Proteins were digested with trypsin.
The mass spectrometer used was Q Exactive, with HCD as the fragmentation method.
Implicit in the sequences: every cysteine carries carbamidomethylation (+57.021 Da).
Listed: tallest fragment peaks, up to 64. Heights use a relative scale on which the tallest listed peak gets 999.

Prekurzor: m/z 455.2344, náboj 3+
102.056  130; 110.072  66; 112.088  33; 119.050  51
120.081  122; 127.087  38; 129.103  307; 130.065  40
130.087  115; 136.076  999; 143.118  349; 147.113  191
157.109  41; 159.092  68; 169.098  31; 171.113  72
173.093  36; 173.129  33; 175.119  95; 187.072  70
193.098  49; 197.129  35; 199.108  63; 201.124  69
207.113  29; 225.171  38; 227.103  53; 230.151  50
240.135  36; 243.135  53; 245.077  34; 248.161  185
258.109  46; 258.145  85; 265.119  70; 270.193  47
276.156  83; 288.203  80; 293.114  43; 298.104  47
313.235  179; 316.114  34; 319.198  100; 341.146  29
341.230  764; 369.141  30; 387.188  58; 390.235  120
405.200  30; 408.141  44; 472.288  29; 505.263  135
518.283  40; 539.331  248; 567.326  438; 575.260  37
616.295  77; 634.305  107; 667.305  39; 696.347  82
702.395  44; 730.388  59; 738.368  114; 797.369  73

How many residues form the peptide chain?
Length: 12 residues.

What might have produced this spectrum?
RLAPEYEDAATK
Confidence in the match: 0.99

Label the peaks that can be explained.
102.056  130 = imm(E); 110.072  66 = none; 112.088  33 = imm(R-NH3); 119.050  51 = none
120.081  122 = none; 127.087  38 = b2-NH3++; 129.103  307 = y1-H2O+; 130.065  40 = none
130.087  115 = y1-NH3+; 136.076  999 = imm(Y); 143.118  349 = none; 147.113  191 = y1+
157.109  41 = none; 159.092  68 = none; 169.098  31 = int(AP); 171.113  72 = none
173.093  36 = int(AT); 173.129  33 = none; 175.119  95 = none; 187.072  70 = int(DA)
193.098  49 = none; 197.129  35 = none; 199.108  63 = int(PE-CO); 201.124  69 = none
207.113  29 = none; 225.171  38 = none; 227.103  53 = int(PE); 230.151  50 = y2-H2O+
240.135  36 = none; 243.135  53 = none; 245.077  34 = int(ED); 248.161  185 = y2+
258.109  46 = int(DAA); 258.145  85 = none; 265.119  70 = int(EY-CO); 270.193  47 = b2+
276.156  83 = none; 288.203  80 = none; 293.114  43 = int(EY); 298.104  47 = int(EDA-H2O)
313.235  179 = a3+; 316.114  34 = int(EDA); 319.198  100 = y3+; 341.146  29 = none
341.230  764 = b3+; 369.141  30 = none; 387.188  58 = none; 390.235  120 = y4+
405.200  30 = none; 408.141  44 = int(YED); 472.288  29 = none; 505.263  135 = y5+
518.283  40 = none; 539.331  248 = a5+; 567.326  438 = b5+; 575.260  37 = none
616.295  77 = y6-H2O+; 634.305  107 = y6+; 667.305  39 = none; 696.347  82 = none
702.395  44 = a6+; 730.388  59 = b6+; 738.368  114 = none; 797.369  73 = y7+